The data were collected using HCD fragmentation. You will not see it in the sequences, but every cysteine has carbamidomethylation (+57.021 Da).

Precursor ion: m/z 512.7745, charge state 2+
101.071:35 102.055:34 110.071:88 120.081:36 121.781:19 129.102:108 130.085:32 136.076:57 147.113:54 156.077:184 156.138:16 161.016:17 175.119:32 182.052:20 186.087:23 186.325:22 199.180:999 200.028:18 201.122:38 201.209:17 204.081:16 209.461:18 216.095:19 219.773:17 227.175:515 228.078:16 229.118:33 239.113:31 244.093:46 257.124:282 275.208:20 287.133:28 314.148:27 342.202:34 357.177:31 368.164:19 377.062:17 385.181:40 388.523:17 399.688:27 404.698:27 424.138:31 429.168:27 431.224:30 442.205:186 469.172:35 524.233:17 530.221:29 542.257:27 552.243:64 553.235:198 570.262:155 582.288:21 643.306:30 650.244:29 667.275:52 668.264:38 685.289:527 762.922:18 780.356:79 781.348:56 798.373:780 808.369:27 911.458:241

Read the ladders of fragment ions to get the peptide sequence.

For the precursor at m/z 512.7745 in charge state 2+, the neutral mass is 1023.534 Da.

Series: y; read from: C-terminus; start: water plus a proton (19.018):
y1 156.077: +137.059 = H
y2 257.124: +101.047 = T
y3 385.181: +128.057 = Q
y4 442.205: +57.024 = G
y5 570.262: +128.057 = Q
y6 685.289: +115.027 = D
y7 798.373: +113.084 = L/I
y8 911.458: +113.085 = L/I
Remainder from the last y ion to MH+: 113.08 = L/I

Record: peptide ILLDQGQTH, matched; mass 1023.535 Da, calculated. The masses do not tell L from I, so that choice is not read from the ladders.

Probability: 0.99
Fragment ions: 101.071 (imm. Q), 110.071 (imm. H), 156.077 (y1), 186.087 (internal QG), 199.180 (a2), 201.122 (internal LD-CO), 216.095 (internal DQ-CO), 227.175 (b2), 229.118 (internal LD), 239.113 (y2-H2O), 244.093 (internal DQ), 257.124 (y2), 287.133 (internal GQT), 314.148 (internal QGQ), 342.202 (internal LLD), 357.177 (internal LDQ), 385.181 (y3), 399.688 (y7²⁺), 442.205 (y4), 553.235 (y5-NH3), 570.262 (y5), 667.275 (y6-H2O), 668.264 (y6-NH3), 685.289 (y6), 780.356 (y7-H2O), 781.348 (y7-NH3), 798.373 (y7), 911.458 (y8)